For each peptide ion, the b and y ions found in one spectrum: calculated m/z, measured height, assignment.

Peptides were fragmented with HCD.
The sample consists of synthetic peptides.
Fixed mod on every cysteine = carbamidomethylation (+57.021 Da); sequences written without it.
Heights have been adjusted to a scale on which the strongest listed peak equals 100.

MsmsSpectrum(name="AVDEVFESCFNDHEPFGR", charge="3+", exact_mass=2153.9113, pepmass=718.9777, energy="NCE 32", mz_values=[171.11, 175.12, 232.14, 286.14, 371.69, 379.21, 415.18, 429.20, 476.26, 486.22, 514.25, 559.75, 605.30, 639.77, 683.29, 742.36, 747.81, 821.34, 857.39, 870.88, 935.40, 971.43, 992.91, 1118.50, 1278.53, 1365.56, 1494.61, 1641.68], intensity_values=[42, 9, 12, 32, 2, 4, 30, 1, 100, 3, 4, 8, 22, 15, 43, 35, 20, 56, 12, 17, 5, 21, 17, 17, 8, 14, 6, 4], assignment=["b2+", "y1+", "y2+", "b3+", "y6++", "y3+", "b4+", "y7++", "y4+", "y8++", "b5+", "y9++", "y5+", "y10++", "y11++", "y6+", "y12++", "y13++", "y7+", "y14++", "y15++", "y8+", "y16++", "y9+", "y10+", "y11+", "y12+", "y13+"])

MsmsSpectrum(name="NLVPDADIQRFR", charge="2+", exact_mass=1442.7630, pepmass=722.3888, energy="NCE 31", mz_values=[175.12, 228.13, 322.19, 327.20, 417.73, 453.25, 478.29, 559.29, 606.35, 608.83, 665.37, 719.43, 834.46, 905.50, 1020.52, 1117.57, 1216.64, 1269.66], intensity_values=[12, 91, 2, 49, 2, 95, 1, 100, 2, 28, 7, 30, 2, 14, 4, 82, 2, 5], assignment=["y1+", "b2+", "y2+", "b3+", "y6++", "y7++", "y3+", "y9++", "y4+", "y10++", "y11++", "y5+", "y6+", "y7+", "y8+", "y9+", "y10+", "b11+"])

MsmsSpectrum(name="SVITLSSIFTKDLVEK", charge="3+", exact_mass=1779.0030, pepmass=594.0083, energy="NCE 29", mz_values=[147.11, 187.11, 276.16, 300.19, 375.22, 401.24, 488.31, 490.28, 546.82, 590.33, 603.33, 633.85, 690.39, 731.43, 740.92, 797.46, 832.48, 979.55, 1092.63, 1179.66, 1266.69], intensity_values=[17, 50, 12, 7, 4, 2, 6, 2, 3, 8, 6, 37, 50, 6, 79, 100, 6, 15, 5, 5, 8], assignment=["y1+", "b2+", "y2+", "b3+", "y3+", "b4+", "y4+", "y8++", "y9++", "y10++", "y5+", "y11++", "y12++", "y6+", "y13++", "y14++", "y7+", "y8+", "y9+", "y10+", "y11+"])

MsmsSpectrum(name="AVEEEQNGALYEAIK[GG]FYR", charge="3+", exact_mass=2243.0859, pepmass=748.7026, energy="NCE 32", mz_values=[171.11, 175.12, 300.16, 338.18, 364.20, 420.74, 429.20, 456.26, 485.25, 520.78, 558.24, 602.31, 686.30, 722.88, 727.39, 840.47, 911.51, 1040.55, 1203.62, 1316.70, 1387.74, 1444.76], intensity_values=[57, 27, 18, 23, 6, 8, 12, 8, 52, 3, 5, 7, 4, 3, 98, 62, 87, 90, 100, 34, 11, 9], assignment=["b2+", "y1+", "b3+", "y2+", "y4++", "y5++", "b4+", "y6++", "y3+", "y7++", "b5+", "y8++", "b6+", "y11++", "y4+", "y5+", "y6+", "y7+", "y8+", "y9+", "y10+", "y11+"])

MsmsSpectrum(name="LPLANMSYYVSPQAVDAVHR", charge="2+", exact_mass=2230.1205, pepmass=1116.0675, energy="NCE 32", mz_values=[175.12, 211.14, 312.18, 324.23, 395.27, 411.25, 482.28, 509.31, 597.31, 640.35, 696.38, 727.38, 767.42, 796.40, 890.44, 895.47, 954.46, 992.53, 1053.51, 1059.53, 1079.56, 1152.58, 1178.63, 1239.61, 1341.69, 1504.75, 1591.79, 1722.83, 1836.87, 1907.91], intensity_values=[21, 35, 17, 17, 16, 7, 57, 21, 21, 15, 9, 7, 10, 2, 7, 3, 1, 77, 6, 8, 100, 5, 54, 2, 58, 29, 43, 13, 10, 6], assignment=["y1+", "b2+", "y2+", "b3+", "b4+", "y3+", "y4+", "b5+", "y5+", "b6+", "y6+", "b7+", "y7+", "y14++", "b8+", "y8+", "y17++", "y9+", "b9+", "y19++", "y10+", "b10+", "y11+", "b11+", "y12+", "y13+", "y14+", "y15+", "y16+", "y17+"])

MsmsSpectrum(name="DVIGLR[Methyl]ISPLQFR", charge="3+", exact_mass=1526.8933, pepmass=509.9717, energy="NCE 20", mz_values=[215.10, 328.19, 330.70, 434.77, 515.81, 572.35, 600.86, 657.41, 660.38], intensity_values=[16, 3, 3, 2, 1, 3, 48, 100, 6], assignment=["b2+", "b3+", "y5++", "b8++", "y8++", "y9++", "y10++", "y11++", "y5+"])

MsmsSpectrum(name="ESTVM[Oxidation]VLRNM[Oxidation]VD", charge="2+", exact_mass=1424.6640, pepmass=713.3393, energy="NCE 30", mz_values=[134.04, 217.08, 318.13, 417.20, 505.24, 523.77, 597.29, 650.29, 763.38, 862.45, 932.49, 1009.48, 1108.55, 1193.57], intensity_values=[10, 15, 34, 18, 11, 25, 60, 80, 77, 75, 31, 100, 22, 16], assignment=["y1+", "b2+", "b3+", "b4+", "y8++", "b9++", "b10++", "y5+", "y6+", "y7+", "b8+", "y8+", "y9+", "b10+"])

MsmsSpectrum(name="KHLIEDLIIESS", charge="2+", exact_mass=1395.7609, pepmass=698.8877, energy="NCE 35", mz_values=[106.05, 193.08, 266.16, 322.12, 368.70, 379.25, 425.25, 435.21, 481.79, 492.33, 538.33, 602.85, 621.37, 736.40, 849.48, 962.57, 1075.65, 1204.69], intensity_values=[31, 59, 16, 10, 7, 20, 29, 4, 18, 17, 7, 4, 12, 22, 83, 100, 22, 8], assignment=["y1+", "y2+", "b2+", "y3+", "b6++", "b3+", "b7++", "y4+", "b8++", "b4+", "b9++", "b10++", "b5+", "b6+", "b7+", "b8+", "b9+", "b10+"])

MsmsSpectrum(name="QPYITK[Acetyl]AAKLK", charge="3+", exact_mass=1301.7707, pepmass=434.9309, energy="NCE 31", mz_values=[147.11, 226.12, 230.17, 260.20, 265.69, 350.74, 388.29, 401.26, 457.81, 459.33, 502.27, 522.30, 530.37, 539.34, 578.84, 587.86, 700.47, 801.52, 914.60], intensity_values=[29, 1, 3, 28, 5, 21, 18, 66, 25, 43, 1, 1, 100, 20, 3, 1, 39, 58, 6], assignment=["y1+", "b2+", "y4++", "y2+", "y5++", "y6++", "y3+", "y7++", "y8++", "y4+", "b4+", "b9++", "y5+", "y9++", "b10++", "y10++", "y6+", "y7+", "y8+"])

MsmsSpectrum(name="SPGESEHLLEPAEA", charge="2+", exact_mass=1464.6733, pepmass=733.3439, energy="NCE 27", mz_values=[185.09, 219.10, 242.11, 290.13, 362.65, 371.16, 387.19, 419.19, 475.73, 516.23, 540.25, 587.23, 588.78, 624.30, 688.82, 689.83, 724.29, 837.37, 879.46, 950.46, 1079.50, 1095.53, 1247.59, 1281.60], intensity_values=[8, 17, 3, 7, 2, 7, 98, 5, 5, 7, 17, 1, 28, 21, 18, 8, 9, 18, 2, 28, 100, 2, 18, 3], assignment=["b2+", "y2+", "b3+", "y3+", "b7++", "b4+", "y4+", "b8++", "b9++", "y5+", "b10++", "b6+", "b11++", "b12++", "b13++", "y13++", "b7+", "b8+", "y8+", "b9+", "b10+", "y10+", "b12+", "y12+"])

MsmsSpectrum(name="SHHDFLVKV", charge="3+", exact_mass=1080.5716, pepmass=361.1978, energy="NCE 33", mz_values=[118.09, 181.58, 225.10, 239.10, 246.18, 312.63, 345.25, 362.16, 369.17, 458.33, 477.18, 624.25, 737.34], intensity_values=[33, 21, 78, 32, 100, 8, 21, 45, 4, 8, 93, 61, 20], assignment=["y1+", "b3++", "b2+", "b4++", "y2+", "b5++", "y3+", "b3+", "b6++", "y4+", "b4+", "b5+", "b6+"])

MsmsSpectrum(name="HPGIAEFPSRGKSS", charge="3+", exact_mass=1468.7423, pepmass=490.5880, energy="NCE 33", mz_values=[106.05, 193.08, 235.12, 292.14, 359.70, 378.20, 405.22, 433.23, 476.26, 497.75, 533.27, 534.30, 589.81, 605.30, 618.32, 621.33, 639.34, 666.85, 682.86, 718.38, 752.37, 865.45, 994.50, 1065.53, 1178.62, 1235.64], intensity_values=[14, 16, 70, 2, 37, 1, 6, 24, 15, 3, 10, 3, 5, 37, 12, 15, 4, 29, 5, 100, 5, 24, 12, 18, 2, 4], assignment=["y1+", "y2+", "b2+", "b3+", "y7++", "y4+", "b4+", "y8++", "b5+", "y9++", "y10++", "y5+", "y11++", "b6+", "y12++", "y6+", "b12++", "y13++", "b13++", "y7+", "b7+", "y8+", "y9+", "y10+", "y11+", "y12+"])

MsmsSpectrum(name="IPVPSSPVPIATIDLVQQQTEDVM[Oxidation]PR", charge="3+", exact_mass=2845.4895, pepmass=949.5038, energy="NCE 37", mz_values=[175.12, 211.14, 272.17, 310.21, 407.27, 419.21, 494.30, 518.28, 581.33, 633.30, 678.38, 762.35, 777.45, 863.39, 874.50, 987.59, 991.45, 1058.62, 1119.51, 1159.67, 1247.57, 1272.76, 1346.64, 1387.78], intensity_values=[22, 32, 77, 11, 7, 38, 17, 21, 14, 18, 14, 10, 100, 24, 5, 29, 19, 24, 12, 11, 16, 3, 4, 21], assignment=["y1+", "b2+", "y2+", "b3+", "b4+", "y3+", "b5+", "y4+", "b6+", "y5+", "b7+", "y6+", "b8+", "y7+", "b9+", "b10+", "y8+", "b11+", "y9+", "b12+", "y10+", "b13+", "y11+", "b14+"])

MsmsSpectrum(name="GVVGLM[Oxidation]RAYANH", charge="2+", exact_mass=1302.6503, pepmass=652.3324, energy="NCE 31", mz_values=[156.08, 157.10, 256.17, 270.12, 313.19, 341.16, 504.22, 524.75, 574.29, 574.80, 729.41, 731.36, 800.44, 878.39, 963.51, 991.48, 1034.55, 1048.50, 1147.57, 1148.59], intensity_values=[100, 19, 8, 26, 8, 20, 8, 21, 44, 14, 7, 5, 8, 9, 16, 4, 20, 28, 11, 64], assignment=["y1+", "b2+", "b3+", "y2+", "b4+", "y3+", "y4+", "y9++", "y10++", "b11++", "b7+", "y6+", "b8+", "y7+", "b9+", "y8+", "b10+", "y9+", "y10+", "b11+"])